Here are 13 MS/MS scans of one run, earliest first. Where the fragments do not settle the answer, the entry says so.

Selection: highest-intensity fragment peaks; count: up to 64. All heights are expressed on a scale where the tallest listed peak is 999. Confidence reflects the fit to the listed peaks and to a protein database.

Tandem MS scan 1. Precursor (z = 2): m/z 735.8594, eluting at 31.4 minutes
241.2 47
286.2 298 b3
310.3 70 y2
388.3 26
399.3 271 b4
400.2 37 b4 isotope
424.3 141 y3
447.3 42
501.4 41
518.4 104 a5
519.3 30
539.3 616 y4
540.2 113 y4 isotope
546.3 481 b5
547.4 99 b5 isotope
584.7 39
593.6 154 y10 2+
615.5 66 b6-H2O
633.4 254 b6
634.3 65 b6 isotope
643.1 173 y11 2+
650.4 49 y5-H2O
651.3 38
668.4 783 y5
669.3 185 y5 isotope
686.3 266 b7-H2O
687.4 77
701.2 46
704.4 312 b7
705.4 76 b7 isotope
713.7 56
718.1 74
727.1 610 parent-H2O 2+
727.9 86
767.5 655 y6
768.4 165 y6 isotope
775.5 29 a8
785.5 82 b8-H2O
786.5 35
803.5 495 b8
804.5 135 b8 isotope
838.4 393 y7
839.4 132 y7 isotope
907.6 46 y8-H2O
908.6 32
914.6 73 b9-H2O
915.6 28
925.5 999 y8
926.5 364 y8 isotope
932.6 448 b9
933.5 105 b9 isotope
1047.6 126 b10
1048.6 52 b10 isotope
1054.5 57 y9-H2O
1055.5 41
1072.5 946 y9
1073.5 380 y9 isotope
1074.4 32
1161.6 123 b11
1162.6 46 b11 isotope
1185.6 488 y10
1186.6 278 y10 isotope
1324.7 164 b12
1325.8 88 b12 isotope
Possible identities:
- N[Deamidated]AVLFSAVEDNYK, firm

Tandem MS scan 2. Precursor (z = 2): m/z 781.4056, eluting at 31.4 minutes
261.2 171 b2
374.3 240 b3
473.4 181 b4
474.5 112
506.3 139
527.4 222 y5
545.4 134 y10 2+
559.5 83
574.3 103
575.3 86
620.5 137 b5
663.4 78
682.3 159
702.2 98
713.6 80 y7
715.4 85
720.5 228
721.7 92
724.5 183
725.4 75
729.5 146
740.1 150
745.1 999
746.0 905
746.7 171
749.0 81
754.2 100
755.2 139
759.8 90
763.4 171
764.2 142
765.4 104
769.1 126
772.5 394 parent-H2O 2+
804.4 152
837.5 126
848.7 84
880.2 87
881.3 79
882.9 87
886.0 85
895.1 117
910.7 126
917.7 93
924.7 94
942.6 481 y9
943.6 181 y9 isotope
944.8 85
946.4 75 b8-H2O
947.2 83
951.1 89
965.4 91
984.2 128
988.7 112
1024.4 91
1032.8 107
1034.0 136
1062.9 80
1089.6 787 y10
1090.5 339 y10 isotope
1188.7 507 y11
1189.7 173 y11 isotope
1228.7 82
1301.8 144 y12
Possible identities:
- M[Oxidation]IIVFNDN[Deamidated]APAALR, tentative

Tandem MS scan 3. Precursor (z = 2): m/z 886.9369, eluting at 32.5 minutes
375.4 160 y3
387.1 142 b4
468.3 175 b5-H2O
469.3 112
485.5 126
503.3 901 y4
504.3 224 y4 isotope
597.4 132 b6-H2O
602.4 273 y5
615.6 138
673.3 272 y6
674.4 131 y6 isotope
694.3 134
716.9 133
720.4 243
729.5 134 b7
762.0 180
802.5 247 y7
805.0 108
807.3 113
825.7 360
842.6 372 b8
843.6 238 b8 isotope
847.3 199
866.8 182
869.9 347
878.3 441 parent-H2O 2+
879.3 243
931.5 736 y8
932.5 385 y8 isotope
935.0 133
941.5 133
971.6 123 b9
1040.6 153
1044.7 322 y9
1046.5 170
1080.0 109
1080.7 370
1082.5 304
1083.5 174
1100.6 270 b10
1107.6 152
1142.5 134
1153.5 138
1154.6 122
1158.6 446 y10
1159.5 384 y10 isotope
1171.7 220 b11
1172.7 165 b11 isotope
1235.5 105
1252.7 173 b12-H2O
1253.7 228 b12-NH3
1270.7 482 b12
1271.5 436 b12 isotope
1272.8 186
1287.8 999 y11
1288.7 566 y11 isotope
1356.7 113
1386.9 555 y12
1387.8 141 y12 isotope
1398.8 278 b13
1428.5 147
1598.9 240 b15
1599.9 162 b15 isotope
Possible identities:
- VN[Deamidated]ATVENIEEAVQEAR, fair
- VNATVEN[Deamidated]IEEAVQEAR, speculative
The peaks do not settle the modification site.

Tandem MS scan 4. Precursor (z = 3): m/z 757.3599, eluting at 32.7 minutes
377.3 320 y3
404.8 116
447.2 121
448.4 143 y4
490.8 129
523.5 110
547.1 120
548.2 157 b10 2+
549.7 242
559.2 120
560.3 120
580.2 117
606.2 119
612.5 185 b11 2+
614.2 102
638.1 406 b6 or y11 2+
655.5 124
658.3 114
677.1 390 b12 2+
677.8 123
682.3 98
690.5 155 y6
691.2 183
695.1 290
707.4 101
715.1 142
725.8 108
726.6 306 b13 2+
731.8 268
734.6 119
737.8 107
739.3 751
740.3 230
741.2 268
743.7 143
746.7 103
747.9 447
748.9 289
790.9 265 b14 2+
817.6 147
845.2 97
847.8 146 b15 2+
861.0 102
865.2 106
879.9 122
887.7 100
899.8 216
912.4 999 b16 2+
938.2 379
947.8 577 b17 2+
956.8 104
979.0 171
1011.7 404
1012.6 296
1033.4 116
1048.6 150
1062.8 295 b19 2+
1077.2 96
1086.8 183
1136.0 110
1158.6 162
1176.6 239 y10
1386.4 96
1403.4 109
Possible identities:
- NDHTAVIEN[Deamidated]VEEVELEAETK, fair
- N[Deamidated]DHTAVIENVEEVELEAETK, speculative
The peaks do not settle the modification site.

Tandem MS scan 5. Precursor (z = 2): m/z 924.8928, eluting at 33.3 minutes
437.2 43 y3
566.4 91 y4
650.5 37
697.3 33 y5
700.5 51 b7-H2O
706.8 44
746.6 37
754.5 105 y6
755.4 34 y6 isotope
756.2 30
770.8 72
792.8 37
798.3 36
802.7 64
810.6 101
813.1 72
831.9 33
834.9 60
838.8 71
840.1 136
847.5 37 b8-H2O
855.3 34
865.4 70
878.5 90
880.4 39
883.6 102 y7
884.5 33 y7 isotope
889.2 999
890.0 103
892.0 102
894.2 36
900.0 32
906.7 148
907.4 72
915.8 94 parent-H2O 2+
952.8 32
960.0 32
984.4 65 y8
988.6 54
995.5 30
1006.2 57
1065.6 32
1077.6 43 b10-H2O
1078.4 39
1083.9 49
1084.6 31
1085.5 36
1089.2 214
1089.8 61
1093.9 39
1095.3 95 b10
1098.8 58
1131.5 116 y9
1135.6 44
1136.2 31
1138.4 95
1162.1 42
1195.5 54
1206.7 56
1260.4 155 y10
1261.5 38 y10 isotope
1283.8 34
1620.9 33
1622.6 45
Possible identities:
- GMGTELEFTEGMQ[Deamidated]FDR, firm

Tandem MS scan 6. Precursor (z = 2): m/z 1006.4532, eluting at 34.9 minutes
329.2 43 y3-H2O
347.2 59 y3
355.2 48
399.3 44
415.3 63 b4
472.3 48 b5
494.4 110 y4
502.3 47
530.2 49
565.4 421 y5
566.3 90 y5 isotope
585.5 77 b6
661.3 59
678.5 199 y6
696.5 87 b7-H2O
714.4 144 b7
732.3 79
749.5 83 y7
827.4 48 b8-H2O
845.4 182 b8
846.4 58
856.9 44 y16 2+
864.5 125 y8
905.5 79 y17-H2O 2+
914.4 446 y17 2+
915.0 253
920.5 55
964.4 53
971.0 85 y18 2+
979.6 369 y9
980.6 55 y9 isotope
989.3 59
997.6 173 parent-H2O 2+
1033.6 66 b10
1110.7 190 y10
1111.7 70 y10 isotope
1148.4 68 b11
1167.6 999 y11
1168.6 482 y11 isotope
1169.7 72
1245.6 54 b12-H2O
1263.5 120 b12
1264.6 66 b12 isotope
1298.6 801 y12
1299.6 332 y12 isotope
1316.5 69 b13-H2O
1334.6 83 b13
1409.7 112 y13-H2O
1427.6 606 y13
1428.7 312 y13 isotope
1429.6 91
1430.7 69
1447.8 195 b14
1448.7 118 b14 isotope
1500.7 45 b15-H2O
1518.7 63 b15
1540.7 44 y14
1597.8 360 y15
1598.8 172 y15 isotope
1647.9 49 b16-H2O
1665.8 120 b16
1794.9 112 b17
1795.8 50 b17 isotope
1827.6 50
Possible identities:
- AIN[Deamidated]DGLEMGMDDAIAFEAK, good

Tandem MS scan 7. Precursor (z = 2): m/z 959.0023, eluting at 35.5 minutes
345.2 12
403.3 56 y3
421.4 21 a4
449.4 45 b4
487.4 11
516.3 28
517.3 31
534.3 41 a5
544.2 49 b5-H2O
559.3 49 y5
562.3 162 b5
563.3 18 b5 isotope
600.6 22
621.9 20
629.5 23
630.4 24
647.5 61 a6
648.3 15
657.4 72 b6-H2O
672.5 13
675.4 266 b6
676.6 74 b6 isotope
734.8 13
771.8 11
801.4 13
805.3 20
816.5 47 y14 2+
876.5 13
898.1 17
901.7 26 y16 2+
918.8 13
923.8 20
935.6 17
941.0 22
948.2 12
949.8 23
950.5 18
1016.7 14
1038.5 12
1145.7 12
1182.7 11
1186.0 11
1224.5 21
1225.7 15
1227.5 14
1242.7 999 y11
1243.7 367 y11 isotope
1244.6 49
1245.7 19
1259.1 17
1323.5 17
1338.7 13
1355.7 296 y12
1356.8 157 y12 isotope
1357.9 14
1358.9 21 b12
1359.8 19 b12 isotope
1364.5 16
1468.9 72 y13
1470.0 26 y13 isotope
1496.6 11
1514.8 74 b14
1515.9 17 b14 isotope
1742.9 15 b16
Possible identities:
- N[Deamidated]GIYILPENTELGVEVR, firm

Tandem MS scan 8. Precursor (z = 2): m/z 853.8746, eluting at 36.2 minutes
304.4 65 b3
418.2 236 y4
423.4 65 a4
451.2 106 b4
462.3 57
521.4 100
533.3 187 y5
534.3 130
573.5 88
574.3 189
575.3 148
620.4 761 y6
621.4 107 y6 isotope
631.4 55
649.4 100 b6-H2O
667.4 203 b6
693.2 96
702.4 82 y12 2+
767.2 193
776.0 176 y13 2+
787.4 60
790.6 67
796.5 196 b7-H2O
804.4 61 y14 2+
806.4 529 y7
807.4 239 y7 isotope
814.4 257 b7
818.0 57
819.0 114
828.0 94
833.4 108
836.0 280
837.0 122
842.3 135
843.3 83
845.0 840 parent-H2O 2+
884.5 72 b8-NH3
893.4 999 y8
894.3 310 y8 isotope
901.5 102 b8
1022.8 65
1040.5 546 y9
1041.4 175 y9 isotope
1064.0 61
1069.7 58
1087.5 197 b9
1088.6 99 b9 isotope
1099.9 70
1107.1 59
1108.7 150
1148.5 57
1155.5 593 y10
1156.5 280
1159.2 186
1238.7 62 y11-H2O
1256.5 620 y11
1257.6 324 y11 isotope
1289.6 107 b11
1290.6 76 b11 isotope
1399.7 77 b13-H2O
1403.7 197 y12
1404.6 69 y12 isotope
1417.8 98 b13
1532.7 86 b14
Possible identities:
- VGFFTDFSWSN[Deamidated]GADR, firm

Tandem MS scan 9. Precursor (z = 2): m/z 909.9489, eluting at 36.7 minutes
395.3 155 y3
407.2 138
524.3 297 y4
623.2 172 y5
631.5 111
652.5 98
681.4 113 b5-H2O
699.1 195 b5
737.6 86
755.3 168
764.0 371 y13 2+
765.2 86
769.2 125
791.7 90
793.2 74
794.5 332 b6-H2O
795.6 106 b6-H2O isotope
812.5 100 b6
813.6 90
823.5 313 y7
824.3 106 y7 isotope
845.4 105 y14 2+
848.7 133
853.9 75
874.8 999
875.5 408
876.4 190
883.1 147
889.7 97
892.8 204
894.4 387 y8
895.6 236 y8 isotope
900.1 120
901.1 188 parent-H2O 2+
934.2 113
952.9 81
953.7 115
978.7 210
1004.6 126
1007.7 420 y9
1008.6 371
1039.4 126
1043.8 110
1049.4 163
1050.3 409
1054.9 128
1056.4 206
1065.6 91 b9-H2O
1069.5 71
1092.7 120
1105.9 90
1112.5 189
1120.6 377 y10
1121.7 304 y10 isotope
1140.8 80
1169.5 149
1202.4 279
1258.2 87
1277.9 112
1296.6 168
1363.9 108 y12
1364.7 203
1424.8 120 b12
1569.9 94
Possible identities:
- EYYN[Deamidated]QIIASLVEYGR, fair
- EYYNQ[Deamidated]IIASLVEYGR, speculative
The peaks do not settle the modification site.

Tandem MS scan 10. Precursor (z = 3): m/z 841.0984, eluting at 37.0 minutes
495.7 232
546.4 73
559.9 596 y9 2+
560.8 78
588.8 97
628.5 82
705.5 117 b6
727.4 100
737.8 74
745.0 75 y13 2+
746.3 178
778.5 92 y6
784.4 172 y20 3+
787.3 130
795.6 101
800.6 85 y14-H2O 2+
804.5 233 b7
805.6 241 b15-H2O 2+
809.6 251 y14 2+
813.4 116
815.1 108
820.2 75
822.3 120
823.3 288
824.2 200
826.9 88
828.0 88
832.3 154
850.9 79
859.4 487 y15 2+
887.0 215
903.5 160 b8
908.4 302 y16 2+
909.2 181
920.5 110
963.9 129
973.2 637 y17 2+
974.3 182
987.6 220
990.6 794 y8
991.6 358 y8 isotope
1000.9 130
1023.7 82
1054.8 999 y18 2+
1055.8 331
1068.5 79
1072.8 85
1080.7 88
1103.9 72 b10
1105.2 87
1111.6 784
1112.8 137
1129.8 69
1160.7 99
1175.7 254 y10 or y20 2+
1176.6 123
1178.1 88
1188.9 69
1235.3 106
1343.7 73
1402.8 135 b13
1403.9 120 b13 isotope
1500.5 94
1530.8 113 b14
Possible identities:
- GLELYEVVEAEIGKPDLEM[Oxidation]IEK picked at isotope +1, firm

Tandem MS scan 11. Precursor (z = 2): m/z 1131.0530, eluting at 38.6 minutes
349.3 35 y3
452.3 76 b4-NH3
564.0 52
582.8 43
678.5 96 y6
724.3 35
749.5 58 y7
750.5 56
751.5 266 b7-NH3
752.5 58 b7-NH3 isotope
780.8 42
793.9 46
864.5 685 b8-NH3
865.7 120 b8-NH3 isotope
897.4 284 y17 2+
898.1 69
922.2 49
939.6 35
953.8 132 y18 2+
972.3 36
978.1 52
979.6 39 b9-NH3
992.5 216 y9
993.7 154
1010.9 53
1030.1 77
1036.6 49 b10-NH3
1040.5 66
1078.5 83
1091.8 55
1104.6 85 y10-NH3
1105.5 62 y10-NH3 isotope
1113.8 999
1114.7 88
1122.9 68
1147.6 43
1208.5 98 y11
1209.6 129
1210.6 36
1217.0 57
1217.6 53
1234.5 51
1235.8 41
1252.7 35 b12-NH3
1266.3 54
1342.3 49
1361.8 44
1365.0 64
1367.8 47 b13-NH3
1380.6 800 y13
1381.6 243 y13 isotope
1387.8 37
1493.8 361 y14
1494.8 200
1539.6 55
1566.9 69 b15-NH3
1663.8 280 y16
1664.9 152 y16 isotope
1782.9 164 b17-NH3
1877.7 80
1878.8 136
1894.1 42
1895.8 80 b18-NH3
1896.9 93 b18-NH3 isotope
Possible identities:
- QNIIEGILN[Deamidated]GSEDQADTLMAK, firm

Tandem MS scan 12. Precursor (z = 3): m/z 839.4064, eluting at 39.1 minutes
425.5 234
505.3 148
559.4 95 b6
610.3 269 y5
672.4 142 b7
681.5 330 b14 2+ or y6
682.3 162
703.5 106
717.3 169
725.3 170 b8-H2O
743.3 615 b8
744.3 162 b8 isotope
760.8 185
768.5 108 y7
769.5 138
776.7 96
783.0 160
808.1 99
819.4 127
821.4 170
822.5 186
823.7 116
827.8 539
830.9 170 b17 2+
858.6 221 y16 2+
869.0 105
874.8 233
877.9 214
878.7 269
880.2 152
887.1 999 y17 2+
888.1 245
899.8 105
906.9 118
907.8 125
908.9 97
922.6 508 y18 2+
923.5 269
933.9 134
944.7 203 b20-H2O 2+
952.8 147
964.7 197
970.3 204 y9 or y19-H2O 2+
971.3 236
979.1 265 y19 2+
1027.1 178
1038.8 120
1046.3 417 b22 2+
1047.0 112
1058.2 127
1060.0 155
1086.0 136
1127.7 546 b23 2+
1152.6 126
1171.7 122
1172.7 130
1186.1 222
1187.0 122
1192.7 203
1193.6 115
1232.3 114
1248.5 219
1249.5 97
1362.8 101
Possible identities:
- SAESALLAGAETLM[Oxidation]ALDSSANAYSR picked at isotope +1, good

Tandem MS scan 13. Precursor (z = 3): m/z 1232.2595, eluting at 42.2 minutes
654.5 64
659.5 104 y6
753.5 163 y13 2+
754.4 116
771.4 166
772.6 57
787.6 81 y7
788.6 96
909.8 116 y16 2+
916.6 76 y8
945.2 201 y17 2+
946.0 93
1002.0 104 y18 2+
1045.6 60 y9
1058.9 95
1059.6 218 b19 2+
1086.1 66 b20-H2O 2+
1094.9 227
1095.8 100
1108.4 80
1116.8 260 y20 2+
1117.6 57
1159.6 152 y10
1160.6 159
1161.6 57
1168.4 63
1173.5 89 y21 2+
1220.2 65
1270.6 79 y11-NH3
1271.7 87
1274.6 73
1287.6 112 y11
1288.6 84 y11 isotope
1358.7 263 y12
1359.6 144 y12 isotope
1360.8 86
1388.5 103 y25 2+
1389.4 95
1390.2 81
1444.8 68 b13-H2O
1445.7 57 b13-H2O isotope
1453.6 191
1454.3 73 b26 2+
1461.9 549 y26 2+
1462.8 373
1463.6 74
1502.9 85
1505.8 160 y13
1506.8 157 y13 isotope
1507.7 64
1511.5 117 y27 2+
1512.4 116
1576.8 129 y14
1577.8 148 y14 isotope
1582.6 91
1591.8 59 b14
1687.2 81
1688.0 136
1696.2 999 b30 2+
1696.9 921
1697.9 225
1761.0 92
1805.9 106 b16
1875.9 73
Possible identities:
- TEDVDLVFEDDAIETLAQIAFAQNEEQENIGAR picked at isotope +1, tentative
- TEDVN[Deamidated]LVFEDDAIETLAQIAFAQNEEQENIGAR picked at isotope +1, speculative
- TEDVNLVFEDDAIETLAQIAFAQNEEQENIGAR picked at isotope +2, speculative

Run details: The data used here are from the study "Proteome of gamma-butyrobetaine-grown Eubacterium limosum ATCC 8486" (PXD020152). Derived from Eubacterium limosum. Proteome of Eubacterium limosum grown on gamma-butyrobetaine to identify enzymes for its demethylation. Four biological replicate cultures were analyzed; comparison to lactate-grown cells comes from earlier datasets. Sample conditions: strain: ATCC 8486; genome: CP019962.1; material: cells; treatment: gamma-butyrobetaine as growth substrate; dose: 50 mM; medium: defined anaerobic low salt medium. The protease used was trypsin. Acquired on Orbitrap Fusion. Fragments were measured at unit resolution, so match them within 0.5 m/z.